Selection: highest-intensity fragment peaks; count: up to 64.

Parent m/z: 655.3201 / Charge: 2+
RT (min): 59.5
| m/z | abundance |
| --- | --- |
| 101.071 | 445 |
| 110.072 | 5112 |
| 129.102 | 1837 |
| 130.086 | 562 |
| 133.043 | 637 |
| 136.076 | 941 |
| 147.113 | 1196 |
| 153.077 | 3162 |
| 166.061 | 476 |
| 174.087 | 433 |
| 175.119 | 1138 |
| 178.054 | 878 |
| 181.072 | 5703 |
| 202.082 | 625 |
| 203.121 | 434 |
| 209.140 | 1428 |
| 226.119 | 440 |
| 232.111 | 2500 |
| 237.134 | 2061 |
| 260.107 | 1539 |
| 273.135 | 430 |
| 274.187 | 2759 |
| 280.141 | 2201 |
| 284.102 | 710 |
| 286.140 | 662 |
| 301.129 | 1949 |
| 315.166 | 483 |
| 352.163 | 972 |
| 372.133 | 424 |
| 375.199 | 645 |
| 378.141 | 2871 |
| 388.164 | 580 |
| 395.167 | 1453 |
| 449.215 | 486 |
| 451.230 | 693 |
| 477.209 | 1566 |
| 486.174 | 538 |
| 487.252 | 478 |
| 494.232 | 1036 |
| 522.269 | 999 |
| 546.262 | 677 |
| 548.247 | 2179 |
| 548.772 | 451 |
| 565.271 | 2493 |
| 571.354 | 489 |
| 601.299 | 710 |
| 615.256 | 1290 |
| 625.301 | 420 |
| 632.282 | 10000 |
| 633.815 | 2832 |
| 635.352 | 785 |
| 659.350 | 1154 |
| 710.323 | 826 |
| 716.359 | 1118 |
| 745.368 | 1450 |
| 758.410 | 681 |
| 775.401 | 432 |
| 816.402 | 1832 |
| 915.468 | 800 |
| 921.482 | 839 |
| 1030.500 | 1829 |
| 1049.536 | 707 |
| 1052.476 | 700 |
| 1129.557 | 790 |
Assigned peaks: 147.113: y1, 375.199: y3, 632.282: y5, 745.368: y6, 816.402: y7, 915.468: y8, 1030.500: y9, 1129.557: y10, 181.072: b1, 280.141: b2, 395.167: b3, 494.232: b4, 565.271: b5, 775.401: b7, 129.102: y1-H2O, 130.086: y1-NH3, 615.256: y5-NH3, 153.077: a1, 286.140: int DVA, 372.133: int PC[+57.0215]N, 486.174: int PC[+57.0215]NN, 110.072: immonium H, 133.043: immonium C(cam)
Possible identities:
1. [+43.0058]-HVDVAIPC[+57.0215]NNK, probability 0.90
Theoretical neutral mass: 1308.6245 Da
Cleavages seen: 9 of 10
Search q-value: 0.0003
Source protein: Small ribosomal subunit protein uS2 (v1g198553, A7RKS5)
Species: Nematostella vectensis

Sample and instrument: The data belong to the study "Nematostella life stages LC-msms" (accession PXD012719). The biological source of the sample is Nematostella vectensis. Proteolytic enzyme: trypsin. Precursors were fragmented using HCD; instrument: Q Exactive.